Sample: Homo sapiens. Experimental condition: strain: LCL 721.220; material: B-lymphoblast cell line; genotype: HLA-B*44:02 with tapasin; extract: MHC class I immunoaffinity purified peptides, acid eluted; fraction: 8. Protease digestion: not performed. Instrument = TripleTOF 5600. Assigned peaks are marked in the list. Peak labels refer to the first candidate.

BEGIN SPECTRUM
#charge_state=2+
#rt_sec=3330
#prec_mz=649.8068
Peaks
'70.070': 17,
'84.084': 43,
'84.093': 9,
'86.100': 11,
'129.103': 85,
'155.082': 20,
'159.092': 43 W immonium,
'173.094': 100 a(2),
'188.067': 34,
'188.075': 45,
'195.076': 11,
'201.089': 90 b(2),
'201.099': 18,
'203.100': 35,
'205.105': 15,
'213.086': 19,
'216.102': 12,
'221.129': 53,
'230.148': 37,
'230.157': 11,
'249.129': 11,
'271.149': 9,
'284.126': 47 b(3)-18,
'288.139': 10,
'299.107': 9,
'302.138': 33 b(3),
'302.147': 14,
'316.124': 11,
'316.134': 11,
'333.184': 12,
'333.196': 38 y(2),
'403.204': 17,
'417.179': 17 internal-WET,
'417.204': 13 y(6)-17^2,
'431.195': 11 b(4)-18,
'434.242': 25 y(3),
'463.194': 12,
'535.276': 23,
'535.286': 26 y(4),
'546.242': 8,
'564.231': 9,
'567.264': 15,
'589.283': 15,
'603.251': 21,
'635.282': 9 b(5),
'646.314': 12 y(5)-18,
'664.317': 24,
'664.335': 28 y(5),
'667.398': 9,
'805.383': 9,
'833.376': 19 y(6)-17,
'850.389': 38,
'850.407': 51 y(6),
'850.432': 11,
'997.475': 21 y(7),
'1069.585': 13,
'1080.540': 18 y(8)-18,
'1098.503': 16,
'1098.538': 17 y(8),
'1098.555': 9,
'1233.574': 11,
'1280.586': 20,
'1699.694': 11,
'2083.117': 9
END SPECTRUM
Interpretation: AETFWETTKW (firm, 99%)
PTMs: none
Molecular formula: C62H83N13O18
Bonds covered: 7 of 9
Species: Homo sapiens